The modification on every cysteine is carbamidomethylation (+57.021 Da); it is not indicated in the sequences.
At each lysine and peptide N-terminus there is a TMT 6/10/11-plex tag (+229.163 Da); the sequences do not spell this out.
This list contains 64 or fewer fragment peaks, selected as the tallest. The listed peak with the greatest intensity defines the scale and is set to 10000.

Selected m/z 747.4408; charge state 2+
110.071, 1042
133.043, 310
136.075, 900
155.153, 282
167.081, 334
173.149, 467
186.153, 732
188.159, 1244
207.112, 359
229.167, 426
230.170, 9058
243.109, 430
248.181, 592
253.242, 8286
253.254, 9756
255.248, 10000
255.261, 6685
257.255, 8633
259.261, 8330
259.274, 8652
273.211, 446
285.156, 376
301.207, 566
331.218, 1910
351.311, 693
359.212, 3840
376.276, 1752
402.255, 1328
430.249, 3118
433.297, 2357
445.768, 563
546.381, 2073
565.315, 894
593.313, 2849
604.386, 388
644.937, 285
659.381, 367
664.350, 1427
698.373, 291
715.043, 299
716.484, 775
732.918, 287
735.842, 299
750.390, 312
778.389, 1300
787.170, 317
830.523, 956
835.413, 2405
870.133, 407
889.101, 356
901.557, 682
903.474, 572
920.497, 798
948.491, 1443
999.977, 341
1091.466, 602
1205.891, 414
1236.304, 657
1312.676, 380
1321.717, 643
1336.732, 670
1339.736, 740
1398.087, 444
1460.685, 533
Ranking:
  EAYANGLIGK, 0.99
PTMs: only the fixed ones | Bonds covered: 9 of 9 | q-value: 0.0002 | Taxon: Mytilus galloprovincialis | Order taken from the database: none
Peak labels: 376.276 y1+, 433.297 y2+, 546.381 y3+, 716.484 y5+, 830.523 y6+, 901.557 y7+, 359.212 b1+, 430.249 b2+, 593.313 b3+, 664.350 b4+, 778.389 b5+, 835.413 b6+, 948.491 b7+, 331.218 a1+, 402.255 a2+, 565.315 a3+, 920.497 a7+, 243.109 ANG internal, 285.156 NGL internal, 136.075 Y immonium, 230.170 whole tag

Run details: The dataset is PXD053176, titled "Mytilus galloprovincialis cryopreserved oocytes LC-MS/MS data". The sample material stems from Mytilus galloprovincialis. The protease used was trypsin. Instrument: LTQ Orbitrap Elite.